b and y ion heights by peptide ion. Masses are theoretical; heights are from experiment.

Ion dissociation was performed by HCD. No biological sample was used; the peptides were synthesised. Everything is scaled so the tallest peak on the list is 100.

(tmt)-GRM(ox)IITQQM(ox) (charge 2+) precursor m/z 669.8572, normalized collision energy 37
166.053	100	y1
294.112	31	y2
422.170	11	y3
443.293	20	b2
459.276	28	b6++
523.305	69	b7++
587.334	50	b8++
703.412	13	b4
816.496	17	b5
917.544	17	b6
1045.603	30	b7

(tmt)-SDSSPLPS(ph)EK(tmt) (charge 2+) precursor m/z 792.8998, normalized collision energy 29
317.202	14	b1
376.276	45	y1
432.229	84	b2
505.318	35	y2
519.261	26	b3
606.293	72	b4
703.346	7	b5
769.369	11	y4
816.430	100	b6
913.483	2	b7
979.506	4	y6

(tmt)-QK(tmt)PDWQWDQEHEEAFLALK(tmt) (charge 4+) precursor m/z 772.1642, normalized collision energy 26
376.276	5	y1
464.287	4	b4++
489.360	6	y2
560.397	8	y3
646.328	1	b11+++
673.481	4	y4
689.343	4	b12+++
732.357	7	b13+++
756.036	17	b14+++
771.909	10	b8++
772.420	100	y11++
805.059	11	b15+++
820.549	3	y5
842.753	7	b16+++
866.432	6	b17+++
891.586	1	y6
900.459	1	b10++
904.127	1	b18+++

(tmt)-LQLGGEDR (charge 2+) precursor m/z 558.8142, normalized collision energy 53
175.119	100	y1
290.146	31	y2
343.254	58	b1
471.313	54	b2
476.210	3	y4
533.231	6	y5
584.397	4	b3
641.418	8	b4
646.315	6	y6
698.440	5	b5
774.374	2	y7